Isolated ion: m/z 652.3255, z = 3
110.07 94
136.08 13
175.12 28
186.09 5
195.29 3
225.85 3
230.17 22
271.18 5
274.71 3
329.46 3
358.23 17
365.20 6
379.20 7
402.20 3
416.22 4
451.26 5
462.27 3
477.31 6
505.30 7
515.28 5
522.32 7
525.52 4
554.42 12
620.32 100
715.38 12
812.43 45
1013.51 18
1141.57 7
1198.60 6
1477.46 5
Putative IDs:
1. [TMT6plex]-QFDHGQSNPTYYIR - 99%
Modified residues: a TMT 6/10/11-plex tag on the N-terminus; Monoisotopic mass: 1953.9536 Da; Mass error: +0.5 ppm; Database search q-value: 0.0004; Organism: Homo sapiens; Order taken from the database: S7-N8, T10-Y11, Y12-I13
Fragment assignments: 175.12 -> y1 | 451.26 -> y3 | 715.38 -> y5 | 812.43 -> y6 | 1013.51 -> y8 | 1141.57 -> y9 | 1198.60 -> y10 | 358.23 -> b1 | 505.30 -> b2 | 620.32 -> b3 | 379.20 -> b4^2+ | 271.18 -> y2-NH3 | 477.31 -> a2 | 186.09 -> internal GQ | 110.07 -> H immonium | 136.08 -> Y immonium | 230.17 -> intact tag

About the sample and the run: In terms of species, the sample is from Homo sapiens. The sample: material: lysate mix of HEK293, K-562, HepG2 cells and placenta; method: kinobeads pull-down, TMT labelled. The digestion used trypsin.